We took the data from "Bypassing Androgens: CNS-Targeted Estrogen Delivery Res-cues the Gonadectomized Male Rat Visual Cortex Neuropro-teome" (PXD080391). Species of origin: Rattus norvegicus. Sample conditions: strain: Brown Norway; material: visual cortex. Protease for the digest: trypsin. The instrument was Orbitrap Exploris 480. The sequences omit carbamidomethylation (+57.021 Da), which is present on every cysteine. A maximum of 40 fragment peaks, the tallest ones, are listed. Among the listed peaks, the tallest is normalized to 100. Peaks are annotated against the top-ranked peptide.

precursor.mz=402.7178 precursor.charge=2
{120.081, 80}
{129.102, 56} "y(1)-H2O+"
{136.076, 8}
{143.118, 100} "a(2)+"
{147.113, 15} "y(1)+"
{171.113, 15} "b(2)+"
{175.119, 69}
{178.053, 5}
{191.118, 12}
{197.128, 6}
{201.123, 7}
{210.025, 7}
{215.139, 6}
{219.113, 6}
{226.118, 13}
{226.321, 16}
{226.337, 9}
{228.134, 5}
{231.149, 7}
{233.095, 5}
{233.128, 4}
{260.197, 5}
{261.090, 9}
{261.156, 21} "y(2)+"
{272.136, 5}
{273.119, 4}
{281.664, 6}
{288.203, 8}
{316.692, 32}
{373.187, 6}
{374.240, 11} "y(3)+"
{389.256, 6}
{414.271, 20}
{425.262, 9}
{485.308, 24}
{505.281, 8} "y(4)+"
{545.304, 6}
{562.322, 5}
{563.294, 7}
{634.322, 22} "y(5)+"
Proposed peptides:
  GIEMLNK [0.99]
Calculated mass: 803.4211 Da | Matched intensity: 37% | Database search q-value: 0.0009 | Source protein: Inter-alpha-trypsin inhibitor heavy chain H3 (Itih3, Q63416) | Location: 369-375 | Order not shown by the fragments: G1-I2